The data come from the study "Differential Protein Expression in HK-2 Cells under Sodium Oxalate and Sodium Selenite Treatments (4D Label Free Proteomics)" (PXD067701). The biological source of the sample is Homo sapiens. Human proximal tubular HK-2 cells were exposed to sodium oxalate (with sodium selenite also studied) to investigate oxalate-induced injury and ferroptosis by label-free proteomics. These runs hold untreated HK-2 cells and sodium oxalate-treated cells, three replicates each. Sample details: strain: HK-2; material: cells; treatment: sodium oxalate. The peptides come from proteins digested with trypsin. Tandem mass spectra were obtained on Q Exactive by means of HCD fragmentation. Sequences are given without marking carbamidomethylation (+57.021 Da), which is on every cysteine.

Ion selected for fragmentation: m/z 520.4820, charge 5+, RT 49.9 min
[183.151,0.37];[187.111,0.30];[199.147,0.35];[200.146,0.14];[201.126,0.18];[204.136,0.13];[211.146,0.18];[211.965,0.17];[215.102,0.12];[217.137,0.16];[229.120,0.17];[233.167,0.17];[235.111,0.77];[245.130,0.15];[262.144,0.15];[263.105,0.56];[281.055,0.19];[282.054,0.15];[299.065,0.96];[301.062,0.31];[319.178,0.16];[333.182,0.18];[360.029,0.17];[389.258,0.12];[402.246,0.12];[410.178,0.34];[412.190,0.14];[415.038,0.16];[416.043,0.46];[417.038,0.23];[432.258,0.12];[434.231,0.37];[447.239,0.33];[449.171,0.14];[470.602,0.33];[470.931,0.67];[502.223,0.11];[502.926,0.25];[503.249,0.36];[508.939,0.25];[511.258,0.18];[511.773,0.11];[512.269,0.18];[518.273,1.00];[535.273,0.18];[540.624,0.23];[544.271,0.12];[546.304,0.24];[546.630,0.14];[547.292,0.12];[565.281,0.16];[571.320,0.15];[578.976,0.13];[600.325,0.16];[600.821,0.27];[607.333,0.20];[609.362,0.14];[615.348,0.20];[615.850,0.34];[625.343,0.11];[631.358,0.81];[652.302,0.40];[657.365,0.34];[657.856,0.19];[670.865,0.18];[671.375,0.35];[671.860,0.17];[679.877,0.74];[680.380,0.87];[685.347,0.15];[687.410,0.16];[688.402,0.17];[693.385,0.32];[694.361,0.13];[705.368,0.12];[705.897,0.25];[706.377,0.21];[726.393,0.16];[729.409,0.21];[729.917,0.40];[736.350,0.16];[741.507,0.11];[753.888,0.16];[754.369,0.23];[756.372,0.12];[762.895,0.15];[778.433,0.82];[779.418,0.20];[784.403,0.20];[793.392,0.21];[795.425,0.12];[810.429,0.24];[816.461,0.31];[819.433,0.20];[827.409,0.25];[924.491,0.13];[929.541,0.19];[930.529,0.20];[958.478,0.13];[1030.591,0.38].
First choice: AGLNVHNSHVTGLHSLPIVSMTADK
Confidence: probable
PTMs: none; Share of listed intensity explained: 13%; Backbone bonds with an ion: 11 of 24; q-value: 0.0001; From protein: General transcription factor 3C polypeptide 4 (GTF3C4, Q9UKN8); Residues whose order the peaks leave open: A1-N7, H9-S15, D24-K25
Fragment assignments: 262.144 y2, 333.182 y3, 434.231 y4, 508.939 b15 3+, 546.630 b16 3+, 565.281 y5, 578.976 b17 3+, 652.302 y6, 706.377 b7, 726.393 y14-NH3 2+, 753.888 b15-H2O 2+, 754.369 b15-NH3 2+, 762.895 b15 2+, 793.392 b8, 810.429 b16-H2O 2+, 819.433 b16 2+, 924.491 b18 2+